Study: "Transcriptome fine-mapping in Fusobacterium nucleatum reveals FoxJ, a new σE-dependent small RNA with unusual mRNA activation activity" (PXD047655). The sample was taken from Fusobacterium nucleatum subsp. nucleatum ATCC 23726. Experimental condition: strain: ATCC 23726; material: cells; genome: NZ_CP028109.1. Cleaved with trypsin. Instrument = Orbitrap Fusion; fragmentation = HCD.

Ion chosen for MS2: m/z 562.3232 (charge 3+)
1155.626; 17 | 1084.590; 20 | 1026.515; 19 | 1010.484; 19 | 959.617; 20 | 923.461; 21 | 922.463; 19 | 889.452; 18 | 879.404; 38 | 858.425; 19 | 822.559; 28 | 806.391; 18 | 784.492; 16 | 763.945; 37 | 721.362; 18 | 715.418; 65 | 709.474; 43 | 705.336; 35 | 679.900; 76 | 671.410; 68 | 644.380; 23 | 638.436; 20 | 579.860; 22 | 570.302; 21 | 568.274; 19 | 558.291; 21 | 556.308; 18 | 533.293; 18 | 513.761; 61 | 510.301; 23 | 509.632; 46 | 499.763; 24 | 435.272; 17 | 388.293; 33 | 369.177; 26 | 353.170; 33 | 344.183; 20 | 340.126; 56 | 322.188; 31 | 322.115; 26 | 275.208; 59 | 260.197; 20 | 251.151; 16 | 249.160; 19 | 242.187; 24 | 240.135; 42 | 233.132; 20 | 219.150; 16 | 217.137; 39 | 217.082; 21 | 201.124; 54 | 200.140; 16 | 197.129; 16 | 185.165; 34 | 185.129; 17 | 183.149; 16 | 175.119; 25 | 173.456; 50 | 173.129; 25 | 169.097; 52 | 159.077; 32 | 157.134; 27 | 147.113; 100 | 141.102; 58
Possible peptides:
* GTPAAEAGAHIAHIIKK, probability 99%
Mods: none; Theoretical neutral mass: 1683.9420 Da; Precursor mass error: +3.4 ppm; Bonds covered: 12 of 16; Species: Fusobacterium nucleatum; Order not shown by the fragments: G1-T2, A7-A9, H13-I14
Ion assignments: y1 147.113 | y2 275.208 | y3 388.293 | y5 638.436 | y6 709.474 | y7 822.559 | y8 959.617 | y11 2+ 579.860 | y12 2+ 644.380 | y13 2+ 679.900 | y14 2+ 715.418 | y15 2+ 763.945 | y15 3+ 509.632 | b2 159.077 | int PAA 240.135 | int AHI 322.188 | int PAAE 369.177 | int IAHI 435.272